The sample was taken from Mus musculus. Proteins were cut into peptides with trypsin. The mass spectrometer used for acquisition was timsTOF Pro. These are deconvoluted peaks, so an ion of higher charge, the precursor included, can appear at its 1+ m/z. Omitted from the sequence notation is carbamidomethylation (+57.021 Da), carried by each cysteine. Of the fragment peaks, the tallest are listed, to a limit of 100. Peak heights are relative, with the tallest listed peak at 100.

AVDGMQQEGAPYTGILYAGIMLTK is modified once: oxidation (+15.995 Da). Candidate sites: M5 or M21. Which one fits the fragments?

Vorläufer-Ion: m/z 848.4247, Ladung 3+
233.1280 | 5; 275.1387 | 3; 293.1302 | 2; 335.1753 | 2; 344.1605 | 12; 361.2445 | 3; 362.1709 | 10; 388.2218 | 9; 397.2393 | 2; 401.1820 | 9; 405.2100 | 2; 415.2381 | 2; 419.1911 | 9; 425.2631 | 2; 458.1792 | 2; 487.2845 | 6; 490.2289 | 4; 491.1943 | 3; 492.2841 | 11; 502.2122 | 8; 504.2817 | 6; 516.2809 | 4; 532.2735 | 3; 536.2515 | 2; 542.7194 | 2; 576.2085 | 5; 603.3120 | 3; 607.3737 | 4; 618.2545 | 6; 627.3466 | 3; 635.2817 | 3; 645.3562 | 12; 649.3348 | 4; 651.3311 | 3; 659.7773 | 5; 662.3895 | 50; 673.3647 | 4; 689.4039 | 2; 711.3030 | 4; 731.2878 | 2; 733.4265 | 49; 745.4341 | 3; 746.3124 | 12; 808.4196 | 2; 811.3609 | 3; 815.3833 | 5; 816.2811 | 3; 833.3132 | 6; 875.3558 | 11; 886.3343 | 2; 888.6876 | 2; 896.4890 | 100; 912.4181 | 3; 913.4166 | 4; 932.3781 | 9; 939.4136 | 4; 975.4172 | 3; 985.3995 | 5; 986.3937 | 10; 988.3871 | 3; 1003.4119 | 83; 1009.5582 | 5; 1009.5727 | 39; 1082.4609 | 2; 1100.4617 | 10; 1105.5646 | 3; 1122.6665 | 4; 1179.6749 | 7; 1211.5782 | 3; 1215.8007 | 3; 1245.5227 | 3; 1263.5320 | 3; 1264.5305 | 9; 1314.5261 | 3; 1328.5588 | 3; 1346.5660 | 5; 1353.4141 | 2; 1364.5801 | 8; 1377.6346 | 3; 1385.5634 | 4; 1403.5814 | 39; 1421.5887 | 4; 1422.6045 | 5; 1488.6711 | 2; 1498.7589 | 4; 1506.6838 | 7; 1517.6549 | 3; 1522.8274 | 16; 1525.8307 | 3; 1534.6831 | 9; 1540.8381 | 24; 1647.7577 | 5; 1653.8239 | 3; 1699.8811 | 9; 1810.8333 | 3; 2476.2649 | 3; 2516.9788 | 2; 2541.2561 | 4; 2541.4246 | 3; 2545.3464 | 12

Placement on M5 fits y6 at 662.3895, y8 at 896.4890 and b10 at 1003.4119; placement on M21 does not. With the modification at M5, the peptide reads AVDGM(ox)QQEGAPYTGILYAGIMLTK.

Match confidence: confident, 99%
Peak labels:
* 896.49 = y8
* 1003.41 = b10
* 662.39 = y6
* 733.43 = y7
* 1403.58 = b14-18
* 1009.57 = y9
* 1540.84 = y14
* 1522.83 = y14-18
* 344.16 = internal PYT-18
* 746.31 = b7
* 645.36 = y6-17
* 875.36 = b8
* 492.28 = y4
* 986.39 = b10-17
* 1100.46 = b11
* 362.17 = internal PYT
* 1534.68 = b15
* 932.38 = b9
* 419.19 = internal PYTG
* 1364.58 = b13
* 1506.68 = a15
* 1179.67 = y11
* 618.25 = b6
* 1346.57 = b13-18
* 1647.76 = b16
* 985.40 = b10-18
* 1421.59 = b14
* 939.41 = b10-64
* 1122.67 = y10
* 532.27 = internal PYTGI
* 1517.65 = b15-17
* 1810.83 = b17
* 1263.53 = b12
* 361.24 = y3
* 811.36 = b8-64
* 975.42 = a10
* 1245.52 = b12-18
* 1082.46 = b11-18
* 415.24 = internal GIML
* 405.21 = internal LYAG